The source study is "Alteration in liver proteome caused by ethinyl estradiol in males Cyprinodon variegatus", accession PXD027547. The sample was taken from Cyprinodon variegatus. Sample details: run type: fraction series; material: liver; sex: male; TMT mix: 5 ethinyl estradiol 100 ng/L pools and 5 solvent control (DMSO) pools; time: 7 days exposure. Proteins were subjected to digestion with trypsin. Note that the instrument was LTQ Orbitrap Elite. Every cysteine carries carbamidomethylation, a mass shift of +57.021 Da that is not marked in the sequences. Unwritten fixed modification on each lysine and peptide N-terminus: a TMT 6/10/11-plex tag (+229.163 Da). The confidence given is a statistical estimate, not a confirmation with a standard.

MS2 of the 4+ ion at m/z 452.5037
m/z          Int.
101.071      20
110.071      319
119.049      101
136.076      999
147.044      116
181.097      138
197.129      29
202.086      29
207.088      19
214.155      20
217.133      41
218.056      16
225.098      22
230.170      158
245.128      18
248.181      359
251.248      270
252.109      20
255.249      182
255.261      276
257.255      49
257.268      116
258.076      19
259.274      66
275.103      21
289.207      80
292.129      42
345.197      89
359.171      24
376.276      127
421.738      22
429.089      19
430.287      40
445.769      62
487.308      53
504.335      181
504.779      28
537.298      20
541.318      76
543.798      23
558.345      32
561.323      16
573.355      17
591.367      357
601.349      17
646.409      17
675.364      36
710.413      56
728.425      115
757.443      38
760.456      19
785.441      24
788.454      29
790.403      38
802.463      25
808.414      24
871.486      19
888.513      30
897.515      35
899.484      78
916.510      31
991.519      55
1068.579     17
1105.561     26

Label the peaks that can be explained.
mz,ion
101.071,imm(Q)
110.071,imm(H)
136.076,imm(Y)
207.088,int HS-H2O
217.133,int PF-CO
225.098,int HS
230.170,tag ion
245.128,int PF
252.109,int NH
359.171,int PFN
376.276,y1
421.738,y5 2+
487.308,y2-NH3
504.335,y2
543.798,y7 2+
573.355,y3-H2O
591.367,y3
710.413,y4-H2O
728.425,y4
1068.579,y7-H2O

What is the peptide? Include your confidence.
YQLSPFNHSQK (99%)

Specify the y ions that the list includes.
y1, y2, y3, y4, y5 and y7.

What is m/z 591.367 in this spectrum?
That's y3 at m/z 591.367, in other words the last 3 residues (SQK), charge 1+.